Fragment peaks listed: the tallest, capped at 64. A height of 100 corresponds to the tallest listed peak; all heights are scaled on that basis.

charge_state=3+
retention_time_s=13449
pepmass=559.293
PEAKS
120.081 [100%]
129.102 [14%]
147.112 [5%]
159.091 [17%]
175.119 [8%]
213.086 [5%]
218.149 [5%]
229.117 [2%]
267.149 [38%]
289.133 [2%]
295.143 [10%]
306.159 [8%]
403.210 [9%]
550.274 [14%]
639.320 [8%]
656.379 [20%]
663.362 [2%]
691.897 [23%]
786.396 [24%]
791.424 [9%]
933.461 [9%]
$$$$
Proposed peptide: QILEQLC[Carbamidomethyl]GALFPMR (confidence 90%)
Calculated monoisotopic mass: 1674.8586 Da; Explained intensity: 46%; Residues the ladder does not order: Q1-C7, G8-A9
Assignments:
* 120.081 = imm. F
* 550.274 = y4
* 791.424 = y7
* 403.210 = y3
* 306.159 = y2
* 175.119 = y1
* 663.362 = y5
* 289.133 = y2-NH3

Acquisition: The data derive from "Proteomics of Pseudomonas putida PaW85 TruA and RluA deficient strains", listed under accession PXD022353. The sample originates from Pseudomonas putida KT2440. Sample details: strain: PaW85 (KT2440 isogenic); material: whole cells; genotype: wild type; medium: M9 glucose + casamino acids; time: mid-log phase. Proteins were subjected to digestion with trypsin. The measurements were made on LTQ Orbitrap XL.